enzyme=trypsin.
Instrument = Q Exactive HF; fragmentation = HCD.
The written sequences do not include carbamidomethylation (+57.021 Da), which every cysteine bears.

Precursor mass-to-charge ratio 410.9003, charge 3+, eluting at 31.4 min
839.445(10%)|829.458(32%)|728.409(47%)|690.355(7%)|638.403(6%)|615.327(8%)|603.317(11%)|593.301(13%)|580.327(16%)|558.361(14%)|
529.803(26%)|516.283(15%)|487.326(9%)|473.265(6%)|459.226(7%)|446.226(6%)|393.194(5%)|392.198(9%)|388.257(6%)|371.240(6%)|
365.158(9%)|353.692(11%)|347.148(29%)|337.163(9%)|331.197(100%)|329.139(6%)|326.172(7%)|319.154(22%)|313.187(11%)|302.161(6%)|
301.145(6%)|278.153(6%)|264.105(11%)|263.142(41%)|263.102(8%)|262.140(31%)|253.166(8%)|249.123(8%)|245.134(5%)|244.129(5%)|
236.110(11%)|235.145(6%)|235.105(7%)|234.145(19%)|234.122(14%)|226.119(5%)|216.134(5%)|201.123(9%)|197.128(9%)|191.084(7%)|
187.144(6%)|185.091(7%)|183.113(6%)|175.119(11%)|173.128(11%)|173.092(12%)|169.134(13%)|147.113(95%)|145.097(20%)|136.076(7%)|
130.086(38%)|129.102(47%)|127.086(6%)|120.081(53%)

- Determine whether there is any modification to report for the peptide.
  Negative.

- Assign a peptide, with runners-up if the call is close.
  ATIRPVFDPSK
Confidence in the match: very strong

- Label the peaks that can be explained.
  147.113 [y(1)]; 234.145 [y(2)]; 331.197 [y(3)]; 446.226 [y(4)]; 473.265 [y(8)++]; 529.803 [y(9)++]; 580.327 [y(10)++]; 173.092 [b(2)]; 638.403 [b(6)]; 129.102 [y(1)-H2O]; 130.086 [y(1)-NH3]; 216.134 [y(2)-H2O]; 313.187 [y(3)-H2O]; 145.097 [a(2)]; 169.134 [internal PV-CO]; 185.091 [internal PS]; 197.128 [internal PV]; 263.102 [internal FD]; 371.240 [internal TIR]; 459.226 [internal PVFD]; 120.081 [imm(F)]

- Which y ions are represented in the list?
  y1, y2, y3, y4, y8, y9 and y10.

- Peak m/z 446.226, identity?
  mz=446.226; ion=y(4); description=the last 4 residues (DPSK), charge 1+

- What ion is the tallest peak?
  Peak m/z 331.197 -> y(3): the last 3 residues (PSK), charge 1+.

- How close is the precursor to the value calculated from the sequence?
  The m/z calculates to 410.8996, so the error is +1.8 ppm.